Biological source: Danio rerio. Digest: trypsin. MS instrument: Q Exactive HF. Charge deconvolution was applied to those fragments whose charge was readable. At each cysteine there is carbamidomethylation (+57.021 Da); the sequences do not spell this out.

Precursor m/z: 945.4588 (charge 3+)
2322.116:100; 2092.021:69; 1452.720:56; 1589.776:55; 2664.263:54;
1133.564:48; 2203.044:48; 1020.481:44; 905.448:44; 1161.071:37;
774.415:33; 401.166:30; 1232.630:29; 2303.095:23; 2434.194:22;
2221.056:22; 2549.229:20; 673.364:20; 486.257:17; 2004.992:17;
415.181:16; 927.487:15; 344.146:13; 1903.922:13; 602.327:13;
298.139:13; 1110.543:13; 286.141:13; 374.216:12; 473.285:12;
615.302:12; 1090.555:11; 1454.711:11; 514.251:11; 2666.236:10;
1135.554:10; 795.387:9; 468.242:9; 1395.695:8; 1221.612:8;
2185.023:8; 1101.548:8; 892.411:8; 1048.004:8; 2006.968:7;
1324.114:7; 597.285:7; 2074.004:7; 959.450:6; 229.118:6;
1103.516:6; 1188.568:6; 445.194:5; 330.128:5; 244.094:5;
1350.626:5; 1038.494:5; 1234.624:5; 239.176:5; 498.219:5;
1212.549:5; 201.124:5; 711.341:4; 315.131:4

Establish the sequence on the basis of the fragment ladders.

Precursor m/z = 945.4588, charge = 3+, neutral mass = 2833.355 Da.

y ions in order from the C-terminus, measured from water plus a proton (19.018):
y 374.216: +355.198 = a gap of unknown composition
y 473.285: +99.069 = V
y 602.327: +129.042 = E
y 673.364: +71.037 = A
y 774.415: +101.051 = T
y 905.448: +131.033 = M
y 1020.481: +115.033 = D
y 1133.564: +113.083 = L/I
y 1232.630: +99.066 = V
y 1395.695: +163.065 = Y
y 1452.720: +57.025 = G
y 1589.776: +137.056 = H
y 1903.922: +314.146 = a gap that fits Q + W (order open)
y 2092.021: +188.099 = a gap that fits S + T (order open)
y 2434.194: +342.173 = a gap that fits R + W (order open)
y 2549.229: +115.035 = D
y 2664.263: +115.034 = D
Delta mass, final y ion to intact peptide (MH+): 170.10 = a gap that fits A + V, or G + L/I (order open)

b series, N-terminal residue first, counted from a proton (1.007):
b 286.141: +285.134 = a gap that fits E + R, or V + W (order open)
b 401.166: +115.025 = D
b 514.251: +113.085 = L/I
b 615.302: +101.051 = T

b 615.302 plus y 2092.021 differs from the neutral mass plus two protons by 128.05 = Q

Putting the steps together: (170.10 Da)DDLTQ(188.099 Da)(314.146 Da)HGYVLDMTAEV(355.198 Da). This is not a full sequence. Leu and Ile weigh the same, so both are written L.

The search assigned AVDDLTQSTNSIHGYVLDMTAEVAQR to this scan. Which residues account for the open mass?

170.10 = AV (calculated 170.106)
188.099 = ST (calculated 188.080)
314.146 = NSI (calculated 314.159)
355.198 = AQR (calculated 355.197)
The peptide's calculated mass is 2833.355 Da.

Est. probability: 99%
Matched peaks:
- int. SI, 201.124
- int. DL, 229.118
- b3, 286.141
- int. VDD, 330.128
- int. DDL, 344.146
- y3, 374.216
- b4, 401.166
- int. DDLT, 445.194
- y4, 473.285
- a5, 486.257
- b5, 514.251
- b6-H2O, 597.285
- y5, 602.327
- b6, 615.302
- y6, 673.364
- b14-H2O^2, 711.341
- y7, 774.415
- y14^2, 795.387
- y8, 905.448
- y9, 1020.481
- y20-H2O^2, 1101.548
- y20^2, 1110.543
- y10, 1133.564
- y21^2, 1161.071
- y11, 1232.630
- y24-NH3^2, 1324.114
- y12, 1395.695
- y13, 1452.720
- y14, 1589.776
- y17, 1903.922
- y18, 2004.992
- y19-H2O, 2074.004
- y19, 2092.021
- y20-NH3, 2203.044
- y21-H2O, 2303.095
- y22, 2434.194
- y23, 2549.229
- y24, 2664.263